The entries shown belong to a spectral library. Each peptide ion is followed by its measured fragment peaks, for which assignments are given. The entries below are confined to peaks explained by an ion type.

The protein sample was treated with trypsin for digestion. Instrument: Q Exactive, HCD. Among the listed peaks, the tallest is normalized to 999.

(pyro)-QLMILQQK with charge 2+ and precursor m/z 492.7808
104.053, 685 (Imm-M);
129.102, 209 (y_1-H2O);
257.160, 251 (y_2-H2O);
258.146, 368 (y_2-NH3);
275.171, 373 (y_2);
356.164, 606 (b_3);
385.219, 366 (y_3-H2O);
386.205, 356 (y_3-NH3);
403.230, 237 (y_3);
516.311, 999 (y_4);
629.400, 434 (y_5)
How sure: 0.99